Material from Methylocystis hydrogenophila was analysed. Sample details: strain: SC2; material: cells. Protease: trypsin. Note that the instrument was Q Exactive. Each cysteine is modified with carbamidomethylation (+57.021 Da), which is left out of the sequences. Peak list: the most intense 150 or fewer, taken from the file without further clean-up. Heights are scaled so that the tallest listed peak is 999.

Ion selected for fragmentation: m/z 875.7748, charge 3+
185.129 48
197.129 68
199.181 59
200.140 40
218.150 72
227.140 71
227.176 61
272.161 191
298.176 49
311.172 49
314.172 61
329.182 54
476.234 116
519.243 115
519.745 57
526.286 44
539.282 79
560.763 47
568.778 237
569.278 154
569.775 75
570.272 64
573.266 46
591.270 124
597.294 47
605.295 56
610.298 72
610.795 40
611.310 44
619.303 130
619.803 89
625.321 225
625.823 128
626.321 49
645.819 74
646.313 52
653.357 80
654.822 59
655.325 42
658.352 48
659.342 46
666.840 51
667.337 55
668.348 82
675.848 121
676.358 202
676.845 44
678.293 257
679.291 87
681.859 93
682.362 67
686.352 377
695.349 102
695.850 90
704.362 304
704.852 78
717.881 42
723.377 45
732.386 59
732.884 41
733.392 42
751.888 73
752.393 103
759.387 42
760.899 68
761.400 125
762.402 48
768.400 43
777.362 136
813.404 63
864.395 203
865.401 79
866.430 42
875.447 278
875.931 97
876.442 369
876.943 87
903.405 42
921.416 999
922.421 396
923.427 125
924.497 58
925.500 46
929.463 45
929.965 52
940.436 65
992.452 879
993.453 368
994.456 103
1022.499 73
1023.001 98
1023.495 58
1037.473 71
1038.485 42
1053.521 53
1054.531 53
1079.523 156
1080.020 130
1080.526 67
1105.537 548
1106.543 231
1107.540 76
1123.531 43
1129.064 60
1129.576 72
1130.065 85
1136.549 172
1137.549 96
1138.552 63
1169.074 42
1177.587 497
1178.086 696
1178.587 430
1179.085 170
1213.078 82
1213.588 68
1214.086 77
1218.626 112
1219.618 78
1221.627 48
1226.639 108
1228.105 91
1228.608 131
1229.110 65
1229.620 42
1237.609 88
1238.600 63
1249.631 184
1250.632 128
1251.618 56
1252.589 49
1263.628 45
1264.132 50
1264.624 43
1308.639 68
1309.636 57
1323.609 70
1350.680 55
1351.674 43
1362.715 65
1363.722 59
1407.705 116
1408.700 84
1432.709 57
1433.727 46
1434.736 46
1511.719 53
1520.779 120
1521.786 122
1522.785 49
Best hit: VATPVNWRPGDDVIIAGSVSDEEAK - high, 99%
Chemical formula: C114H181N31O40
Theoretical neutral mass: 2624.3082 Da
Mass error: -2.1 ppm
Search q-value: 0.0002
Neutral mass: 2624.303 Da
Fragment annotation:
185.129: int. IA
197.129: int. PV
199.181: int. II-28
200.140: y2-18
218.150: y2
227.176: int. II
272.161: b3
298.176: int. TPV
311.172: int. PVN
329.182: y3-18
476.234: y4
591.270: y5
645.819: b12-18^2+
646.313: b12-17^2+
654.822: b12^2+
655.325: b12^2+ isotope
659.342: y13^2+
678.293: y6
679.291: y6 isotope
695.349: b13-18^2+
695.850: b13-18^2+ isotope
704.362: b13^2+
751.888: b14-18^2+
752.393: b14-17^2+
760.899: b14^2+
761.400: b14^2+ isotope
768.400: b7
777.362: y7
864.395: y8
865.401: y8 isotope
903.405: y9-18
921.416: y9
922.421: y9 isotope
923.427: y9 2nd isotope
924.497: b8
925.500: b8 isotope
929.463: y18^2+
929.965: y18^2+ isotope
992.452: y10
993.453: y10 isotope
994.456: y10 2nd isotope
1022.499: y19^2+
1023.001: y19^2+ isotope
1023.495: y19^2+ 2nd isotope
1079.523: y20^2+
1080.020: y20^2+ isotope
1080.526: y20^2+ 2nd isotope
1105.537: y11
1106.543: y11 isotope
1107.540: y11 2nd isotope
1129.064: y21^2+
1169.074: y22-17^2+
1177.587: y22^2+
1178.086: y22^2+ isotope
1178.587: y22^2+ 2nd isotope
1179.085: y22^2+ 3rd isotope
1218.626: y12
1228.105: y23^2+
1228.608: y23^2+ isotope
1229.110: y23^2+ 2nd isotope
1229.620: y23^2+ 3rd isotope
1263.628: y24^2+
1264.132: y24^2+ isotope
1264.624: y24^2+ 2nd isotope
1308.639: b12
1309.636: b12 isotope
1407.705: b13
1408.700: b13 isotope
1432.709: y14
1520.779: b14
1521.786: b14 isotope
1522.785: b14 2nd isotope